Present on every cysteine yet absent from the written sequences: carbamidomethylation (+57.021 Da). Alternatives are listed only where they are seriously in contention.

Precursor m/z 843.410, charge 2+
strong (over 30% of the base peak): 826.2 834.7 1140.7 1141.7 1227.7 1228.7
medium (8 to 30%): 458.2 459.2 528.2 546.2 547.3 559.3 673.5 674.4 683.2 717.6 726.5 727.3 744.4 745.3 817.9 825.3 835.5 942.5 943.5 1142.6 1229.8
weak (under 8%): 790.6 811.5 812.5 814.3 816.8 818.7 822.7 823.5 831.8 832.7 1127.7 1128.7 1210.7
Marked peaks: [(458.2, "y4"), (559.3, "y5 +T"), (673.5, "y6 +N"), (744.4, "y7 +A"), (1140.7, "y11"), (1227.7, "y12 +S"), (683.2, "y13++ +H"), (726.5, "y14++ +S"), (546.2, "b5"), (942.5, "b9"), (1127.7, "b11 +AN"), (717.6, "y14-H2O++"), (528.2, "b5-H2O"), (834.7, "p-H2O++"), (547.3, "b5 isotope"), (745.3, "y7 isotope"), (1141.7, "y11 isotope")]
Likeliest peptide: YASHSPSLVANTPEGR [near certain, 99%]
Modified residues: none; Elemental formula: C72H112N22O25; Backbone bonds with an ion: 8 of 15; Protein: Uncharacterized protein (CHLRE_12g508850v5, A8IKD4)

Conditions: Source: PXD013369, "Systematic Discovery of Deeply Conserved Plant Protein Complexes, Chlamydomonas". Sample source (organism): Chlamydomonas reinhardtii. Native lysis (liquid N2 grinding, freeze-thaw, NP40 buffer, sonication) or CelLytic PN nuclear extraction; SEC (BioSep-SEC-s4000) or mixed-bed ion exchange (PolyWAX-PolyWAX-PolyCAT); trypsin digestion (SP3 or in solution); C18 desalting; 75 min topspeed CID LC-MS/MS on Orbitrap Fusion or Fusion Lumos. Recorded for this sample: run type: fraction series; strain: UTEX 2337 (cell wall-less); material: whole cells; extract: nuclear extract (CelLytic PN kit); method: size exclusion fractionation (BioSep-SEC-s4000), Orbitrap Fusion; fraction: 34. Protease for the digest: trypsin. Expect fragment mass errors of up to 0.5 m/z.